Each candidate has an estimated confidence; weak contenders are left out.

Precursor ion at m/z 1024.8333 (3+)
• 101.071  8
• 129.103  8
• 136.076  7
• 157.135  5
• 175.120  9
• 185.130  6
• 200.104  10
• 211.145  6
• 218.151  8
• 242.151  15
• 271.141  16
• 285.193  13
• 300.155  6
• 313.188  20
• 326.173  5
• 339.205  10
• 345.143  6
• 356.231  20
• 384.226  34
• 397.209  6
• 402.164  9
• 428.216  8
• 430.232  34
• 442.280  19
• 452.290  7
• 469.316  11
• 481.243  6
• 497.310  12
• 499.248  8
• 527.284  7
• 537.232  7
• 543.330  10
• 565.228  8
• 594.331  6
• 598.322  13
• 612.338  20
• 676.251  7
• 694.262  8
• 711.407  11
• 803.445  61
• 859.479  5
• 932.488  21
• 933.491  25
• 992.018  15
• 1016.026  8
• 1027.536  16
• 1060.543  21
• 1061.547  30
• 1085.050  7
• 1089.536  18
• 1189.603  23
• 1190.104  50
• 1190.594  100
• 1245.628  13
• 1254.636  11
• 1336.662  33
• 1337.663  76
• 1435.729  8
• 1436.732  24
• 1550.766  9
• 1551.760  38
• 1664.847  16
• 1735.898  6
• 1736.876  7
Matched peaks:
218.151	y2 +AK
430.232	y4 +PD
1089.536	y10
992.018	y19^2
1027.536	y20^2 +A
1085.050	y21^2 +D
1254.636	y24^2 +EPL
345.143	b3 +TDQ
402.164	b4 +G
565.228	b5 +Y
129.103	y1-18
1245.628	y24-18^2
537.232	a5
300.155	internal LDA
326.173	internal PLD
339.205	internal APVA
397.209	internal PLDA
101.071	Q immonium
136.076	Y immonium
First choice: TDQGYEPLDAPVAGLVLEDPARYGDPDAK - 0.90
Calculated mass: 3071.4724 Da; Explained intensity: 19%; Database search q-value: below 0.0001; Protein match: DNA-binding protein, putative (DVU_0682, Q72E96); Residues: 103-131; Taxon: Nitratidesulfovibrio vulgaris
Apparently also in the isolation window: LAGAALDVFEQEPYTGPLR [z=2] - y1 175.120, b2 185.130, b3 242.151, b4 313.188, b5 384.226, y4 442.280, b6 497.310, y5 543.330, b7 612.338, b8 711.407, y7 803.445, y8 932.488, y9 1060.543, y11 1336.662, y12 1435.729

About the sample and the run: The study covers Nitratidesulfovibrio vulgaris str. Hildenborough and Methanococcus maripaludis S2. Cleavage enzyme: trypsin. Fragmentation: HCD; instrument: Orbitrap Exploris 480.